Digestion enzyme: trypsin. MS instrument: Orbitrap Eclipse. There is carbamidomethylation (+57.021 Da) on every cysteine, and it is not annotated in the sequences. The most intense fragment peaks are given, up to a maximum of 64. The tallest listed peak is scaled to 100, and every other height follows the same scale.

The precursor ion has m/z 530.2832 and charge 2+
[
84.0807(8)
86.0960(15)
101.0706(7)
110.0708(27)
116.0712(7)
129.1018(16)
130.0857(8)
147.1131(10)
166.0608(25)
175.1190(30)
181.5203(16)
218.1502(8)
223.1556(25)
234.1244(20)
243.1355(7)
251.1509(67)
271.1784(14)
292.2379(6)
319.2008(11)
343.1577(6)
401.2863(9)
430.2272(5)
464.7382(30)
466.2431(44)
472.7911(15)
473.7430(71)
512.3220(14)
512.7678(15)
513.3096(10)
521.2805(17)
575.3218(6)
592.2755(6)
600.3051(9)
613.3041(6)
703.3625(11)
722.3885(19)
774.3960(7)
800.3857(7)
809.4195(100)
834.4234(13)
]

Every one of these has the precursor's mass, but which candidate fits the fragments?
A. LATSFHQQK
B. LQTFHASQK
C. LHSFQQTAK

C fits best.

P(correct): 99%
Fragment ions: 147.1131 y1 +K; 218.1502 y2 +A; 319.2008 y3 +T; 575.3218 y5 +QQ; 722.3885 y6 +F; 809.4195 y7 +S; 473.7430 y8^2 +H; 251.1509 b2 +LH; 613.3041 b5 +SFQ; 129.1018 y1-H2O; 130.0857 y1-NH3; 430.2272 y4-NH3; 464.7382 y8-H2O^2; 234.1244 b4-H2O^2; 223.1556 a2; 521.2805 parent-H2O^2; 84.0807 Imm-K-NH3; 86.0960 Imm-L/I; 101.0706 Imm-Q; 110.0708 Imm-H